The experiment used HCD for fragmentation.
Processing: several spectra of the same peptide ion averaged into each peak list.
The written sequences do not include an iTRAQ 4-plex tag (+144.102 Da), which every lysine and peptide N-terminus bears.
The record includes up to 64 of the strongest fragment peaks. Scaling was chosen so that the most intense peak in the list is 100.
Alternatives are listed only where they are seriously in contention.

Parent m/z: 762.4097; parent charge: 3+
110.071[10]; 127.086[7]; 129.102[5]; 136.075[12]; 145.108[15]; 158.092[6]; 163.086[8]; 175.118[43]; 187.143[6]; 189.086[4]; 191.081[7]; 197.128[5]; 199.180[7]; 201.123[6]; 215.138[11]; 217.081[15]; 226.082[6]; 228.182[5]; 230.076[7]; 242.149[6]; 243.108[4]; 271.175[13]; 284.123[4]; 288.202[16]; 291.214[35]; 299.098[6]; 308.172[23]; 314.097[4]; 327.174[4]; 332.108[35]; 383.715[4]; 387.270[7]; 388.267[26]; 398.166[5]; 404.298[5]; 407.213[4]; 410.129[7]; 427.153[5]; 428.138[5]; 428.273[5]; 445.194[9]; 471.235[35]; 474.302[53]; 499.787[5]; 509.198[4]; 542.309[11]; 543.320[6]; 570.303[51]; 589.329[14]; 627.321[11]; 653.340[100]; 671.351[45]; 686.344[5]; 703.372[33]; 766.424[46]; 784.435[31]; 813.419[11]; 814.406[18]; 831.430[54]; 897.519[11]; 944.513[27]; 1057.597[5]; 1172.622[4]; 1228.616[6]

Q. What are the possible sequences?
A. YYVTLITDDLIQNDSVIR (0.99)

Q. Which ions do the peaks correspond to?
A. 136.08 immonium Y | 145.11 whole tag | 158.09 y1-NH3 | 175.12 y1 | 187.14 TL-CO internal | 189.09 TD-CO internal | 197.13 TL-H2O internal | 201.12 VT internal | 215.14 TL internal | 217.08 TD internal | 230.08 ND internal | 242.15 IQ internal | 243.11 QN internal | 271.18 y2-NH3 | 288.20 y2 | 308.17 b1 | 314.10 TDD-H2O internal | 332.11 TDD internal | 387.27 y3 | 407.21 y7-H2O(2+) | 445.19 ITDD internal | 471.24 b2 | 474.30 y4 | 542.31 a3 | 543.32 a3+i | 570.30 b3 | 589.33 y5 | 653.34 b4-H2O | 671.35 b4 | 686.34 y6-NH3 | 703.37 y6 | 766.42 b5-H2O | 784.44 b5 | 813.42 y7-H2O | 814.41 y7-NH3 | 831.43 y7 | 897.52 b6 | 944.51 y8 | 1057.60 y9 | 1172.62 y10 | 1228.62 b9

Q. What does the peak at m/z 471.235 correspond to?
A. The ion at m/z 471.235 is b2, corresponding to the first 2 residues (YY), charge 1+.